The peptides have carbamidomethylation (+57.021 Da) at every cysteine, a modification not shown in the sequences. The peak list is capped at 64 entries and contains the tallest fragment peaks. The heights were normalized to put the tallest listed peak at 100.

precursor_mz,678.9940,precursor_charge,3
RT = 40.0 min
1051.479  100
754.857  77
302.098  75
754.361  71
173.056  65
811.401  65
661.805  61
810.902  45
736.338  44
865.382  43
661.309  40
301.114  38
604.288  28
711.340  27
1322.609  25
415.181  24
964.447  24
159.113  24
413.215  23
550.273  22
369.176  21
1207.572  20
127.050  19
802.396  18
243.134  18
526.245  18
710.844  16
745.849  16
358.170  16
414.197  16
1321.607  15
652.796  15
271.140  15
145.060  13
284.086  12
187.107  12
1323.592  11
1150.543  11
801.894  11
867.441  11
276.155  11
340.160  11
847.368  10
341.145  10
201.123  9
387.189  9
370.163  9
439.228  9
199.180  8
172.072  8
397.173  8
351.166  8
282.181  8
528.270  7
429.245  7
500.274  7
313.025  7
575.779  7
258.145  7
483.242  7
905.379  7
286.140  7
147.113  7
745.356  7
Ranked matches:
* GDQ[Deamidated]LLSVNGVSVEGEHHEK, 98%
Monoisotopic mass: 2033.9654 Da
Share of listed intensity explained: 85%
Ions assigned:
1051.479  100 "y9"
754.857  77 "y14++ M+1"
302.098  75 "b3"
754.361  71 "y14++"
173.056  65 "b2"
811.401  65 "y15++ M+1"
661.805  61 "y12++ M+1"
810.902  45 "y15++"
736.338  44 "y6"
865.382  43 "y7"
661.309  40 "y12++"
301.114  38 "?"
604.288  28 "y11++"
711.340  27 "y13++ M+1"
1322.609  25 "?"
415.181  24 "b4"
964.447  24 "y8"
159.113  24 "internal-SV-CO"
413.215  23 "y3"
550.273  22 "y4"
369.176  21 "?"
1207.572  20 "y11"
127.050  19 "?"
802.396  18 "y15-NH3++"
243.134  18 "internal-Q[Deamidated]L"
526.245  18 "y9++"
710.844  16 "y13++"
745.849  16 "y14-NH3++"
358.170  16 "internal-SVNG"
414.197  16 "?"
1321.607  15 "y12"
652.796  15 "y12-NH3++"
271.140  15 "internal-VNG"
145.060  13 "a2"
284.086  12 "b3-H2O"
187.107  12 "internal-SV"
1323.592  11 "?"
1150.543  11 "y10"
801.894  11 "y15-H2O++"
867.441  11 "y16++"
276.155  11 "y2"
340.160  11 "y5++"
847.368  10 "y7-H2O"
341.145  10 "?"
201.123  9 "internal-LS"
387.189  9 "a4"
370.163  9 "?"
439.228  9 "?"
199.180  8 "?"
172.072  8 "internal-NG"
397.173  8 "b4-H2O"
351.166  8 "?"
282.181  8 "?"
528.270  7 "b5"
429.245  7 "?"
500.274  7 "a5"
313.025  7 "?"
575.779  7 "y10++"
258.145  7 "y2-H2O"
483.242  7 "?"
905.379  7 "?"
286.140  7 "internal-VEG"
147.113  7 "y1"
745.356  7 "y14-H2O++"

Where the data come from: Organism of origin: Homo sapiens. Digestion of the proteins employed trypsin. Fragmentation technique: HCD.